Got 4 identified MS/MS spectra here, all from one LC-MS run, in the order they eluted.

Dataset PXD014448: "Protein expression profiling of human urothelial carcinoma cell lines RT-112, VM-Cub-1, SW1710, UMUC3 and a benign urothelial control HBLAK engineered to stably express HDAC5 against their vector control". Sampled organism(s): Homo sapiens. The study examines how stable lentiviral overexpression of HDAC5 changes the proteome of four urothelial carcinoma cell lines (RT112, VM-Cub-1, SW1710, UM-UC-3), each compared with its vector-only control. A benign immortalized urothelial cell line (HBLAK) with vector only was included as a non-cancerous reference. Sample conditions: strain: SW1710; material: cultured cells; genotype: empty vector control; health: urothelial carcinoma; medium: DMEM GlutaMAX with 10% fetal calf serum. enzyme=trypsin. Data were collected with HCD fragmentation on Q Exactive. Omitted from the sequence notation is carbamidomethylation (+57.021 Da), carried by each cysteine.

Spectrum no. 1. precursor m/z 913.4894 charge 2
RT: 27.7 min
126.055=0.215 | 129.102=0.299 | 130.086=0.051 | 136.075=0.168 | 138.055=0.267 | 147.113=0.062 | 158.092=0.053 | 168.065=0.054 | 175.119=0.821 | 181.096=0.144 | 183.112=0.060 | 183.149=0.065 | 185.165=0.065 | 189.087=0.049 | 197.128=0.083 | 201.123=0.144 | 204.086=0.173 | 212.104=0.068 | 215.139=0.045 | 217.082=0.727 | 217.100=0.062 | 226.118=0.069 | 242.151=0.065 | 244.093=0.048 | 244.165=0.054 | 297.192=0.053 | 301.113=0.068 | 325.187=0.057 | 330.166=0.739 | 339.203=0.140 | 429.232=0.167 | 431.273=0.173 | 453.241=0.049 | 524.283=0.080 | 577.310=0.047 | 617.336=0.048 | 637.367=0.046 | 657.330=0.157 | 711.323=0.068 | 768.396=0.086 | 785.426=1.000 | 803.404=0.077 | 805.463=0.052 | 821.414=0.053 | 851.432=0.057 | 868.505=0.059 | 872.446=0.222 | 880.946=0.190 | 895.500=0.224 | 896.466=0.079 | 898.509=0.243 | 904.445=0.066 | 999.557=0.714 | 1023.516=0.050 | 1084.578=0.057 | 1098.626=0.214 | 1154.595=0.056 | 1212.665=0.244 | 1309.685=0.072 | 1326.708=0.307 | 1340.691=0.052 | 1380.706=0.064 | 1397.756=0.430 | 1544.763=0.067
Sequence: SELVANNVTLPAGEQRK (very strong)
Modifications: none | Protein's organism: Homo sapiens
Assignments:
- 129.102: y1-H2O
- 130.086: y1-NH3
- 147.113: y1
- 183.112: internal VT-H2O
- 189.087: a2
- 197.128: internal TL-H2O
- 201.123: internal VT
- 215.139: internal TL
- 217.082: b2
- 226.118: internal PAG
- 330.166: b3
- 339.203: internal LPAG
- 429.232: b4
- 431.273: y3
- 617.336: y5
- 711.323: b7-NH3
- 768.396: y7-NH3
- 785.426: y7
- 898.509: y8
- 999.557: y9
- 1098.626: y10
- 1212.665: y11
- 1309.685: y12-NH3
- 1326.708: y12
- 1397.756: y13

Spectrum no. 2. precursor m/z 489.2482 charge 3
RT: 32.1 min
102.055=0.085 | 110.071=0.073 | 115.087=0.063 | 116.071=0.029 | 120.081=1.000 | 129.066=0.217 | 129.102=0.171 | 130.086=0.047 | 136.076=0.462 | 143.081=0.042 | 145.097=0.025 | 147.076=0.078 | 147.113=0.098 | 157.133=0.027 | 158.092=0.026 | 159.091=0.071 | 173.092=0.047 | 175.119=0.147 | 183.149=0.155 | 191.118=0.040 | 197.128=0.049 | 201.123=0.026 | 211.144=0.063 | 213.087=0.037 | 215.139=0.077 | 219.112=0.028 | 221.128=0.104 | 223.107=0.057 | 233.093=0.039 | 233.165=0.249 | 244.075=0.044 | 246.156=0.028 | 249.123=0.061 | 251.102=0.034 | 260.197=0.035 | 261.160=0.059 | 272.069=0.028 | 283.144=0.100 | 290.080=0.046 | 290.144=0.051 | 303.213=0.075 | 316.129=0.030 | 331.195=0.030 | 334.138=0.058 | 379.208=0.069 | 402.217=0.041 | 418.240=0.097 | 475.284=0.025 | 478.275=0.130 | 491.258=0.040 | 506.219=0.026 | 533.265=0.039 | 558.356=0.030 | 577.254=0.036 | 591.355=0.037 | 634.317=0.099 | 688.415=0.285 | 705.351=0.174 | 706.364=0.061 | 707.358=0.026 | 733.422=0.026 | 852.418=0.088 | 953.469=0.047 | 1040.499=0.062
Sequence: TPARSTHSEAPPSK (strong)
Modifications: none | Protein's organism: Homo sapiens
Assignments:
- 102.055: imm E
- 110.071: imm H
- 129.102: y1-H2O
- 130.086: y1-NH3
- 147.113: y1
- 331.195: y3
- 634.317: y12++
- 852.418: y8
- 953.469: y9
- 1040.499: y10

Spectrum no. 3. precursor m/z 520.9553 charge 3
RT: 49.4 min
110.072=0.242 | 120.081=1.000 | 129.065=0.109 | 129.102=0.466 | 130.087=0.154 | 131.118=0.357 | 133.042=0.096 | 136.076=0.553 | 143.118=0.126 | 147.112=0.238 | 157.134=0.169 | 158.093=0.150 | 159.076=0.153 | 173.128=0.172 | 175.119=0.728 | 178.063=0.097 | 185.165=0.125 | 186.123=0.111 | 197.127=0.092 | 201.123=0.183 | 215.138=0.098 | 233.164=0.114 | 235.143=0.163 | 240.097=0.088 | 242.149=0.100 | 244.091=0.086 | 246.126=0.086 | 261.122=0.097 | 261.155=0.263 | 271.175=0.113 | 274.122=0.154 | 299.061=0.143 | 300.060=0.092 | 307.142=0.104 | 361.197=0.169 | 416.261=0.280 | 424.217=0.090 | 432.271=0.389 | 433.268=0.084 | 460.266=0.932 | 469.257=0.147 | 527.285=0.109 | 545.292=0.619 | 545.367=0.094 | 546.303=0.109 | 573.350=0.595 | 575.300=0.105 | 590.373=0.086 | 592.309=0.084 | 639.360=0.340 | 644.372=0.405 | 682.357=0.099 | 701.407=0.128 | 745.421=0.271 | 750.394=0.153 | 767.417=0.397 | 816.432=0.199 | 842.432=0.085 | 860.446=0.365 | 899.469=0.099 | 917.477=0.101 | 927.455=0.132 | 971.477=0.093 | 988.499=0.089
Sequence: RGFVLQDTVEQLR (very strong)
Modifications: none | Protein's organism: Homo sapiens
Assignments:
- 120.081: imm F
- 158.093: y1-NH3
- 173.128: internal TV-CO
- 175.119: y1
- 201.123: internal TV
- 242.149: internal LQ
- 244.091: internal QD
- 271.175: y2-NH3
- 361.197: b3
- 416.261: y3
- 432.271: a4
- 460.266: b4
- 573.350: b5
- 644.372: y5
- 701.407: b6
- 745.421: y6
- 816.432: b7
- 842.432: y7-H2O
- 860.446: y7
- 899.469: b8-H2O
- 917.477: b8
- 971.477: y8-NH3
- 988.499: y8

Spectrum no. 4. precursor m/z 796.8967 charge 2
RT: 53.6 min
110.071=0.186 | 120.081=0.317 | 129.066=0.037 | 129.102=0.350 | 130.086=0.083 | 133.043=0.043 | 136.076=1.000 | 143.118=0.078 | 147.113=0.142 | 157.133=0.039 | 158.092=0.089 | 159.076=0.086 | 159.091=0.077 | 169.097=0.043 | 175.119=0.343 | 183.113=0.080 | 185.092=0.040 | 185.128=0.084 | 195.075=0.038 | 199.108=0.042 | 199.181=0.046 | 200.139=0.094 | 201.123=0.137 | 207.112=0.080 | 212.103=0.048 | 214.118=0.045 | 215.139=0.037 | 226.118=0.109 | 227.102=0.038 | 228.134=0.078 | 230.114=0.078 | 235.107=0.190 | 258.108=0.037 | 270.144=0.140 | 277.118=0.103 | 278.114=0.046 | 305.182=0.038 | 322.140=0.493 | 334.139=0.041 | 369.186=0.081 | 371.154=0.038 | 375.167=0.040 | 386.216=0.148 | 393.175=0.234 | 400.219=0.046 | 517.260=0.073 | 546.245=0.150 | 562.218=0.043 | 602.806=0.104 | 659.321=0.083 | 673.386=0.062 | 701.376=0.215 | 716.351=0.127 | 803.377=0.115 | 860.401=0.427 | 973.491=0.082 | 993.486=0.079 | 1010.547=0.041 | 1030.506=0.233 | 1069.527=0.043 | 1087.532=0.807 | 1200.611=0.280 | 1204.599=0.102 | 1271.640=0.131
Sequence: SAYALGGLGSGICPNR (very strong)
Modifications: only the fixed ones | Protein's organism: Homo sapiens
Assignments:
- 133.043: imm C(cam)
- 136.076: imm Y
- 157.133: internal AL-CO
- 158.092: y1-NH3
- 159.076: b2
- 175.119: y1
- 185.128: internal AL
- 207.112: internal AY-CO
- 212.103: internal PN
- 228.134: internal LGG
- 235.107: internal AY
- 322.140: b3
- 369.186: y3-NH3
- 375.167: b4-H2O
- 386.216: y3
- 393.175: b4
- 546.245: y4
- 659.321: y5
- 716.351: y6
- 803.377: y7
- 860.401: y8
- 973.491: y9
- 1030.506: y10
- 1069.527: y11-H2O
- 1087.532: y11
- 1200.611: y12
- 1271.640: y13